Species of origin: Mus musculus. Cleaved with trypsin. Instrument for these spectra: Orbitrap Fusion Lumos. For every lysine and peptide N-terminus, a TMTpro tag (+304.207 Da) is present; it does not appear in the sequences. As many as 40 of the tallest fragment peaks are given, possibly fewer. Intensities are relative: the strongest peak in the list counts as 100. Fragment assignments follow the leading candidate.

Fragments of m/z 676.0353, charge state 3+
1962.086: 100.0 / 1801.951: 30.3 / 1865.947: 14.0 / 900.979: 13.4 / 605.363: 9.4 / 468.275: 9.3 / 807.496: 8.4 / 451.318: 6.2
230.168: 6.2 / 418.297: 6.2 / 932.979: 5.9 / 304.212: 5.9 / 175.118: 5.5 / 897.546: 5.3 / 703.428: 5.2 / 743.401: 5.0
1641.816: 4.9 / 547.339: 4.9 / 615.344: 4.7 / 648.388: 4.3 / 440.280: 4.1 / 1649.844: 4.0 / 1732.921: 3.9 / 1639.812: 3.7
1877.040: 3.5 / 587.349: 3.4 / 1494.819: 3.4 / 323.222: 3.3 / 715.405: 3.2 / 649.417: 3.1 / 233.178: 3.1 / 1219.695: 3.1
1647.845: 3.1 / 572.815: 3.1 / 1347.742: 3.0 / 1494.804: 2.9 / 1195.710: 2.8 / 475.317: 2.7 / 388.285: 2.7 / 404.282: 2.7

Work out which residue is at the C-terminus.
R = arginine.

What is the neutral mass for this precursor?
Subtract 1.00728 from the m/z and multiply the result by 3: 2025.084 Da.

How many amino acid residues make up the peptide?
Residues: 11.

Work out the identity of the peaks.
y1 = 175.118 | y2(2+) = 304.212 | a1 = 440.280 | b1 = 468.275 | a2 = 587.349 | b2 = 615.344 | a3 = 715.405 | b3 = 743.401 | y4 = 807.496 | y8-64 = 1219.695 | y9-64 = 1347.742 | y10-64 = 1494.819

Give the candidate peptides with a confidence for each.
YFQM[Oxidation]SLEAEKR
Confidence: very high

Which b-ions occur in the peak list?
b1, b2 and b3.